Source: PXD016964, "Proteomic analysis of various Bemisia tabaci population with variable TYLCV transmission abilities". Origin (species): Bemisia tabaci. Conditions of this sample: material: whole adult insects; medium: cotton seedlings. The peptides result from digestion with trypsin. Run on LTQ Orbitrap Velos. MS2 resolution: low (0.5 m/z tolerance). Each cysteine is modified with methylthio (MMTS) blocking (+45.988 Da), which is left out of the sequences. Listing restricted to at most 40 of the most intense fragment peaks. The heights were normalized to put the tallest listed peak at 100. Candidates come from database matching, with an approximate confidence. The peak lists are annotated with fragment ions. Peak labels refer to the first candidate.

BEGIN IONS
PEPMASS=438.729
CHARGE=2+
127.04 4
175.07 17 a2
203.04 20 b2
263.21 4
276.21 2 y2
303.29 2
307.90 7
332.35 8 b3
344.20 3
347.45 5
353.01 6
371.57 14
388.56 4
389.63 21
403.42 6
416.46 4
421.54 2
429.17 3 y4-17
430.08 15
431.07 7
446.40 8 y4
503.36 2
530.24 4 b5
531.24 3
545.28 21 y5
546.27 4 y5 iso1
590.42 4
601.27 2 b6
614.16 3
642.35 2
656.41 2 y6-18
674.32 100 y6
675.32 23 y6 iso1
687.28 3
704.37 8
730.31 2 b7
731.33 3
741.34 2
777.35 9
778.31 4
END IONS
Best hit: AMEVVAEK [0.99]
PTMs: none | Elemental formula: C37H65N9O13S | Calculated mass: 875.4423 Da | Intensity explained: 60% | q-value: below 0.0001 | Protein: NADP-dependent oxidoreductase domain-containing protein (BEMITA_LOCUS12668, A0A9P0F6R5) | Precursor neutral mass: 875.443 Da